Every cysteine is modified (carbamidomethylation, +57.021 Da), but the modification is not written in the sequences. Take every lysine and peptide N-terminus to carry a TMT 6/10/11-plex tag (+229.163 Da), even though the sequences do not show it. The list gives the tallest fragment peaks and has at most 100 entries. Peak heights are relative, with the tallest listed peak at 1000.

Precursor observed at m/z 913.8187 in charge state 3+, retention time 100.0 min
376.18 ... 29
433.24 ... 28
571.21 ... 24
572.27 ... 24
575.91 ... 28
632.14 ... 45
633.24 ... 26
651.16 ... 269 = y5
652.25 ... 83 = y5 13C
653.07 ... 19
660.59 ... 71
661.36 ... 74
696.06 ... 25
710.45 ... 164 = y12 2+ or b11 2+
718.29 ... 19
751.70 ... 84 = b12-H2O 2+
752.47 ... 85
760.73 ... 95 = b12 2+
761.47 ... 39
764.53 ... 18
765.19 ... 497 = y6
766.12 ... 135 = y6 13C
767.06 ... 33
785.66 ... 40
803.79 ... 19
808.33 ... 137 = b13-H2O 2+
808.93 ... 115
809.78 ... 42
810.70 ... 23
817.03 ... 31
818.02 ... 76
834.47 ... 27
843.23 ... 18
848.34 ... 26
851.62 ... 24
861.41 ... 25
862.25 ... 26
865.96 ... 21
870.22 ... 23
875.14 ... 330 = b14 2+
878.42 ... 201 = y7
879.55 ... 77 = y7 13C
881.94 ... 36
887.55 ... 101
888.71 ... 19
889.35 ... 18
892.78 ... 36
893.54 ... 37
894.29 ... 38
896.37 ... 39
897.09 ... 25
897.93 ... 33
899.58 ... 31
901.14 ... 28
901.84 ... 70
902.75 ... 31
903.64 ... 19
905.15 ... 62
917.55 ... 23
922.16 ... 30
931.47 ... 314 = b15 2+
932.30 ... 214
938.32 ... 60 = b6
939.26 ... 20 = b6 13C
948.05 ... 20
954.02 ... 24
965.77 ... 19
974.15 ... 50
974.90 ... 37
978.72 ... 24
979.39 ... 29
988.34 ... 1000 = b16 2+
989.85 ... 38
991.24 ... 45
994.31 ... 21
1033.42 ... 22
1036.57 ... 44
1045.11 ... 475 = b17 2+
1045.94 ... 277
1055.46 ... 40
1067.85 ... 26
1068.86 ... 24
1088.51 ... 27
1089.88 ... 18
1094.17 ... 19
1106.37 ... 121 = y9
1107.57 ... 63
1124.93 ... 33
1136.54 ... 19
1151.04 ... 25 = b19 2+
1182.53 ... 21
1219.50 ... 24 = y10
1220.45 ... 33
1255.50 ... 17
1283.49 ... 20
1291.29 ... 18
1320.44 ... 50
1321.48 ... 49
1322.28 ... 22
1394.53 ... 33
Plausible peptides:
1. HDLLTEPDLGVTIDLINPDTYR | 99%
Formula: C119[13C]4H196N29[15N]O40; Calculated monoisotopic mass: 2738.4330 Da; Intensity explained: 56%; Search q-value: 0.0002; Protein match: RNA polymerase II-associated factor 1 homolog (Paf1, Q8K2T8); Protein's organism: Mus musculus; Observed mass: 2738.434 Da

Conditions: The sample was obtained from Mus musculus. Proteolysis: trypsin. Frag. method: CID. Low-resolution MS/MS; allow 0.5 m/z on fragment masses.